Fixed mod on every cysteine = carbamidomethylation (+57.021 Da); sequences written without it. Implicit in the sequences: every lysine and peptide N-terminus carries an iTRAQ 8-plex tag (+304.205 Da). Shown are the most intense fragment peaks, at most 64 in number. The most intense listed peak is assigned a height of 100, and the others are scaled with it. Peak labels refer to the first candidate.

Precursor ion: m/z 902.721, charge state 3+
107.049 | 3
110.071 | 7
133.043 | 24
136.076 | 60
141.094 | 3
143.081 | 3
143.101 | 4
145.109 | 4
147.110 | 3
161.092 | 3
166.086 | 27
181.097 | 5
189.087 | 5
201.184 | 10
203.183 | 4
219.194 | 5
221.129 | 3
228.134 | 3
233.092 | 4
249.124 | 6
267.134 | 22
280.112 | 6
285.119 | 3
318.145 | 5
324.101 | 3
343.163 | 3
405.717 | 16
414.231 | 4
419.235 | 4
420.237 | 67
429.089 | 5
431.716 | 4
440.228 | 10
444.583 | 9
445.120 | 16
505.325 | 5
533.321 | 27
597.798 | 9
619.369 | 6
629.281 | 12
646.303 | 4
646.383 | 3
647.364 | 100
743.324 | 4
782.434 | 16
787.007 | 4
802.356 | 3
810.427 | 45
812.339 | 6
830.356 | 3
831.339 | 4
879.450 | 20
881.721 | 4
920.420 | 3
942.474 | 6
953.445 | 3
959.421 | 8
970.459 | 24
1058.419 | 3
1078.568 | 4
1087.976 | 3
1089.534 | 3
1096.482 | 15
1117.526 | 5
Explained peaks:
166.086	y1+
267.134	y2+
959.421	y9+
1096.482	y10+
420.237	b1+
533.321	b2+
647.364	b3+
810.427	b4+
970.459	b5+
1117.526	b6+
249.124	y2-H2O+
953.445	b5-NH3+
505.325	a2+
619.369	a3+
782.434	a4+
942.474	a5+
1089.534	a6+
161.092	int. ST-CO
189.087	int. ST
228.134	int. LN
324.101	int. YC
110.071	H immonium
133.043	C(cam) immonium
136.076	Y immonium
Leading candidate: DLNYCFSGM[+15.9949]SDHRYGDGGSTF
P(correct): 0.98
Modified residues: oxidation on M9 | Chemical formula: C108[13C]7H164N31[15N]O40S2 | Monoisotopic mass: 2705.1429 Da | Intensity explained: 69% | Bonds covered: 10 of 20 | From protein: Heterogeneous nuclear ribonucleoprotein H (Hnrnph1, Q8VHV7) | Precursor neutral mass: 2705.141 Da

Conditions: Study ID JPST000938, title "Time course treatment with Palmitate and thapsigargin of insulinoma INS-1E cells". Source organism: Rattus rattus. Sample conditions: material: INS-1E insulinoma cells; strain: INS-1E. Proteins were subjected to digestion with trypsin. The mass spectrometer used was LTQ Orbitrap Velos, with HCD as the fragmentation method.